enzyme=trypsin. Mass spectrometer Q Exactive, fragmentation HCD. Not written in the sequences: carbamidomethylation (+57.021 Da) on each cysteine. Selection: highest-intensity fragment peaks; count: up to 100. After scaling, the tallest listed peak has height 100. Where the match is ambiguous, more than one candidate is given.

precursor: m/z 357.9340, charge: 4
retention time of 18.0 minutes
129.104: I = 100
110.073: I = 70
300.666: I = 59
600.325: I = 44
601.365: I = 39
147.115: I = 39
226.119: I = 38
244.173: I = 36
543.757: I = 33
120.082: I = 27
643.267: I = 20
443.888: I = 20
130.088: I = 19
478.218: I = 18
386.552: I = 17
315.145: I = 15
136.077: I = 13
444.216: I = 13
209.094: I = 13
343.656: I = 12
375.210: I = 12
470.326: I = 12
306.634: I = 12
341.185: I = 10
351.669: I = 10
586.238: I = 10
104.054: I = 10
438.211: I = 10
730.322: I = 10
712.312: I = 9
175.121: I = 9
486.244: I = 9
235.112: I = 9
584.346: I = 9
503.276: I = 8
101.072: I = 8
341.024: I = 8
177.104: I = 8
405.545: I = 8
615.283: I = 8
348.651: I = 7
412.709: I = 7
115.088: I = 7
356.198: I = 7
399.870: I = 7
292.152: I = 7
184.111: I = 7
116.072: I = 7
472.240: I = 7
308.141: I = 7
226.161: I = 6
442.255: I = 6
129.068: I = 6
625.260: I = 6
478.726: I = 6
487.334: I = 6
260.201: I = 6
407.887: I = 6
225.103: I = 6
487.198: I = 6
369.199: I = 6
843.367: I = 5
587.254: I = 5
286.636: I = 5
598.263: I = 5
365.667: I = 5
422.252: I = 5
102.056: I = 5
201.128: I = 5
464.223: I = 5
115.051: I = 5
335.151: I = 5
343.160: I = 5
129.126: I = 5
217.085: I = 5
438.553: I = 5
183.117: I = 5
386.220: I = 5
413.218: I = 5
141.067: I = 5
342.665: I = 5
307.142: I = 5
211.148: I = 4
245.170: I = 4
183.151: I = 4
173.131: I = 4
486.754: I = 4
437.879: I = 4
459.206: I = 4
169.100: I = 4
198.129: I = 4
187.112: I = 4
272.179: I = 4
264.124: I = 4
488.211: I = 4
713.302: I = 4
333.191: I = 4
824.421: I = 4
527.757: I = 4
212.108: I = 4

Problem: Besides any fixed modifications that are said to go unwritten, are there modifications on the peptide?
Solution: No, there is none to report.

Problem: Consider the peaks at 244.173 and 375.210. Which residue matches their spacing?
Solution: Gap 131.037: methionine (M), residue mass 131.040.

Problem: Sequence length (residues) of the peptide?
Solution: Residue count: 12.

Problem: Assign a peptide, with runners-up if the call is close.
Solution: VDKDFSHPQMPK (prob. 99%)

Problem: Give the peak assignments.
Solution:
- 129.104: y1-H2O
- 110.073: immonium H
- 300.666: y5^2
- 600.325: y5
- 147.115: y1
- 244.173: y2
- 543.757: y9^2
- 120.082: immonium F
- 443.888: y11^3
- 130.088: y1-NH3
- 375.210: y3
- 104.054: immonium M
- 486.244: y8^2
- 503.276: y4
- 101.072: immonium Q
- 405.545: y10^3
- 412.709: y7^2
- 292.152: y5-NH3^2
- 487.198: int. DFSH
- 369.199: y6^2
- 187.112: a2
- 824.421: y7
- 527.757: b9^2

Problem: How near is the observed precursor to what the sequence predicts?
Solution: The error is +14.1 ppm, given a calculated m/z of 357.9290.

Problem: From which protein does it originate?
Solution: T-complex protein 1 subunit epsilon (CCT5, P48643), residues 230 to 241.